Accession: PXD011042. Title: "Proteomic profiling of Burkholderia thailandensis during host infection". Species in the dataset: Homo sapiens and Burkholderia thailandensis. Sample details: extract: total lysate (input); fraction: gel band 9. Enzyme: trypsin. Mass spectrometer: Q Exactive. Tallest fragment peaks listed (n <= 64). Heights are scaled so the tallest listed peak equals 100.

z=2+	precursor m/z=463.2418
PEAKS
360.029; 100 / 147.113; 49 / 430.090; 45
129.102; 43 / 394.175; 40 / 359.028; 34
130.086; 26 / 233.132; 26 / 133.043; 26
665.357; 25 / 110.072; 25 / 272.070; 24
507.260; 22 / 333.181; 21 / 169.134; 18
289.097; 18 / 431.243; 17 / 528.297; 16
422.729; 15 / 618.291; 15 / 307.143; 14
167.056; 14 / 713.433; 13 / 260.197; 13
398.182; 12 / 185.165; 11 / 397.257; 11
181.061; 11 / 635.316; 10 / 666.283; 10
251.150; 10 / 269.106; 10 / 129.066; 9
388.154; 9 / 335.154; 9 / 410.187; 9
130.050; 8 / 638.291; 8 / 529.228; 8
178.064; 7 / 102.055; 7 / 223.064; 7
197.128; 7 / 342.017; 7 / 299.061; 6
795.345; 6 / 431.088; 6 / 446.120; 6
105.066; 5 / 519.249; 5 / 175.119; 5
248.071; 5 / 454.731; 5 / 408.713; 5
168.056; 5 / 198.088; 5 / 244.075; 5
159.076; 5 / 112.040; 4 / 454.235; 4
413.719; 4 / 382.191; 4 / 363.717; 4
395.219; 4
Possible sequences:
#1 M[+15.9949]LHMHLK	firm
Modifications: oxidation on M1
Theoretical neutral mass: 924.4674 Da
Error: +1.8 ppm
Intensity explained: 36%
Organism: Burkholderia thailandensis
Annotation:
147.113,y1
260.197,y2
397.257,y3
528.297,y4
665.357,y5
333.181,y5++
398.182,b3
529.228,b4
666.283,b5
129.102,y1-H2O
130.086,y1-NH3
197.128,b2-CH4SO
233.132,a2
638.291,a5
431.243,precursor-CH4SO++
454.235,precursor-H2O++
454.731,precursor-NH3++
382.191,int(LHM)
519.249,int(LHMH)
110.072,immonium H